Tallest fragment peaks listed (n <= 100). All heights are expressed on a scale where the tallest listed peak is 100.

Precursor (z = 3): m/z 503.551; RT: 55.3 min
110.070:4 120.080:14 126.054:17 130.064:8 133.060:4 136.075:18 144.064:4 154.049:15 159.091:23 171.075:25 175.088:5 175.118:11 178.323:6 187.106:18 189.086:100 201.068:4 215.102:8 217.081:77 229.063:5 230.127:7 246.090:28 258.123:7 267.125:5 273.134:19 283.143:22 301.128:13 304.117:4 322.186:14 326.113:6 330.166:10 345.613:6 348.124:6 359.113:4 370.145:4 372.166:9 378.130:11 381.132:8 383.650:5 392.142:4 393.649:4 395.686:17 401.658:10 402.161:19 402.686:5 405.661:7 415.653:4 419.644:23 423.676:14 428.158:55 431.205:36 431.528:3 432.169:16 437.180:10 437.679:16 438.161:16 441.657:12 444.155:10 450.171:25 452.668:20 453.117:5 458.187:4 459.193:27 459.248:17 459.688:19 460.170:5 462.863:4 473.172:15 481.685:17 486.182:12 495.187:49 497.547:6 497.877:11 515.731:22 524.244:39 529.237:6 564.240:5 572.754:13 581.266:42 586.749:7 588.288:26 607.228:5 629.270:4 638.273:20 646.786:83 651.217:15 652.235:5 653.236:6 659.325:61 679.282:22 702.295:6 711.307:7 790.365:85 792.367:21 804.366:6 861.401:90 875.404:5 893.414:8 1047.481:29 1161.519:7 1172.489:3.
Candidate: SEMNWAMAEHFR
Chance of being right: 99%
Molecular formula: C65H93N19O19S2
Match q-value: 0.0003
Measured neutral mass: 1507.631 Da
Labelled peaks: 175.118 y1, 322.186 y2, 459.248 y3, 230.127 y3^2, 588.288 y4, 659.325 y5, 330.166 y5^2, 790.365 y6, 395.686 y6^2, 861.401 y7, 431.205 y7^2, 1047.481 y8, 524.244 y8^2, 1161.519 y9, 581.266 y9^2, 646.786 y10^2, 431.528 y10^3, 711.307 y11^2, 217.081 b2, 348.124 b3, 515.731 y8-NH3^2, 572.754 y9-NH3^2, 638.273 y10-NH3^2, 702.295 y11-H2O^2, 444.155 b4-H2O, 189.086 a2, 497.547 p-H2O^3, 497.877 p-NH3^3, 246.090 internal-MN, 258.123 internal-WA, 273.134 internal-NW-CO, 301.128 internal-NW, 372.166 internal-NWA, 432.169 internal-MNW, 110.070 imm H, 120.080 imm F, 159.091 imm W

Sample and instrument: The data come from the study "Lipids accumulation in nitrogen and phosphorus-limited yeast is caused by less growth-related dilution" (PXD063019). The study covers Yarrowia lipolytica and Rhodotorula toruloides. enzyme=trypsin. Fragmentation mode: HCD.